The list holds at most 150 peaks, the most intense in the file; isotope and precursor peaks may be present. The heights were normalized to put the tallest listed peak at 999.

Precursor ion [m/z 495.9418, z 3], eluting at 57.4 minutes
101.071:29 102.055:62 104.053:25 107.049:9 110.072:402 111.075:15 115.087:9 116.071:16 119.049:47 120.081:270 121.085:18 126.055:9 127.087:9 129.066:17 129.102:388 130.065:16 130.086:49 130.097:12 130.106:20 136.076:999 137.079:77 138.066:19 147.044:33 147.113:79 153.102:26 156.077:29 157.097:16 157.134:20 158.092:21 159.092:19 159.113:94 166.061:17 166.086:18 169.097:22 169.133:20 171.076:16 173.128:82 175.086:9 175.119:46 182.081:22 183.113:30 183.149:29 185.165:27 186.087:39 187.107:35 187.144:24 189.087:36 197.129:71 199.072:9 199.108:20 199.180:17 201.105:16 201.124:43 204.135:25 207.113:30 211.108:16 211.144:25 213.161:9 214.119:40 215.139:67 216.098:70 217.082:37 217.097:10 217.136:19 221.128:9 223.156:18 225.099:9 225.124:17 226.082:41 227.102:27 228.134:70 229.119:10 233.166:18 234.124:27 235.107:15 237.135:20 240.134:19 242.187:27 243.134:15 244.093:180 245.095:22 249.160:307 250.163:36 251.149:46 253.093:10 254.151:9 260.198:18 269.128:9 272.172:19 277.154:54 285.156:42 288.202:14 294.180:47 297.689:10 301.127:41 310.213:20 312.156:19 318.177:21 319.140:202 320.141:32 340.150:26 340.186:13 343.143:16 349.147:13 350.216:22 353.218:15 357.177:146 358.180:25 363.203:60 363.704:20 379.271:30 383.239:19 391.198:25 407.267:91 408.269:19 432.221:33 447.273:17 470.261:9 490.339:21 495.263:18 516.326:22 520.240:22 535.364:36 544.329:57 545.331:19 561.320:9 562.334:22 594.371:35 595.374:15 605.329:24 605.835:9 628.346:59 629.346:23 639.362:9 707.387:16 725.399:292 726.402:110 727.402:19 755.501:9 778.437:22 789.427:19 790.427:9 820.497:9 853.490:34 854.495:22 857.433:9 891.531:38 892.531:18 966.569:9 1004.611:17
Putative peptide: YLNEIKPPVIHY, probability 99%
Molecular formula: C72H108N16O18 | Error: +0.6 ppm | Bond coverage: 9 of 11 | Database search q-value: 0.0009 | Neutral mass: 1484.804 Da | Termini: one end was not made by the enzyme
Marked peaks: immonium E (102.055); immonium H (110.072); immonium H iso1 (111.075); immonium Y (136.076); immonium Y iso1 (137.079); PV-CO internal (169.133); y1 (182.081); VI-CO internal (185.165); PV internal (197.129); VI internal (213.161); EI-CO internal (215.139); NE-CO internal (216.098); IH-CO internal (223.156); EI-H2O internal (225.124); NE-H2O internal (226.082); LN internal (228.134); IK internal (242.187); EI internal (243.134); NE internal (244.093); NE internal iso1 (245.095); a2 (249.160); a2 iso1 (250.163); IH internal (251.149); b2 (277.154); PPV internal (294.180); y2-H2O (301.127); PVI internal (310.213); y2 (319.140); y2 iso1 (320.141); VIH internal (350.216); LNE internal (357.177); LNE internal iso1 (358.180); y6++ (363.203); y6++ iso1 (363.704); b3 (391.198); PPVI internal (407.267); PPVI internal iso1 (408.269); y3 (432.221); PVIH internal (447.273); LNEI internal (470.261); b4 (520.240); y10++ (605.329); y10++ iso1 (605.835); y5 (628.346); y5 iso1 (629.346); y6 (725.399); y6 iso1 (726.402); y6 iso2 (727.402); y7 (853.490); y7 iso1 (854.495); y8 (966.569)

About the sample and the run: The biological material was derived from Drosophila melanogaster. Enzyme: trypsin. Spectra from Q Exactive, fragmentation method HCD.